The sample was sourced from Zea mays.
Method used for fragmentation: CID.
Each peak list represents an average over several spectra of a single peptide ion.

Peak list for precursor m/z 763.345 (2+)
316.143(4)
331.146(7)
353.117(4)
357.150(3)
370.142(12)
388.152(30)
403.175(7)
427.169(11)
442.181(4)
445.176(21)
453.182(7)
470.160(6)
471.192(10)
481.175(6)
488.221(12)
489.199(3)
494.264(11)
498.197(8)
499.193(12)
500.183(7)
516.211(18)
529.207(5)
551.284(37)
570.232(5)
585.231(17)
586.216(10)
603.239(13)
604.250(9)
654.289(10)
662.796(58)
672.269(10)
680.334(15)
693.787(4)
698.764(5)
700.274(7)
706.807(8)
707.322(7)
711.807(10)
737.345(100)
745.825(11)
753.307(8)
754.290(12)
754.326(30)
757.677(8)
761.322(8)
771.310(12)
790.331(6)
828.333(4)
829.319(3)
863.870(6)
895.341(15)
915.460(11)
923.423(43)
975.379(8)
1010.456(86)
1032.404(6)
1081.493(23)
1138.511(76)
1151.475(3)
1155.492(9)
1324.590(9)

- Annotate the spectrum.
  494.26 y4, 551.28 y5, 680.33 y6, 737.35 y7, 923.42 y8, 1010.46 y9, 1081.49 y10, 1138.51 y11, 1324.59 y12, 662.80 y12 2+, 388.15 b3, 445.18 b4, 516.21 b5, 603.24 b6, 975.38 b9, 1032.40 b10, 654.29 y12-NH3 2+, 370.14 b3-H2O, 427.17 b4-H2O, 498.20 b5-H2O, 499.19 b5-NH3, 585.23 b6-H2O, 586.22 b6-NH3, 771.31 b7-H2O, 828.33 b8-H2O, 829.32 b8-NH3, 488.22 a5, 754.33 precursor-H2O 2+, 604.25 b6 M+1

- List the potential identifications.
  - NSWGASWGEGGYVR - 99%

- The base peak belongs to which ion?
  The m/z 737.345 peak is y7, meaning the last 7 residues (GEGGYVR), charge 1+.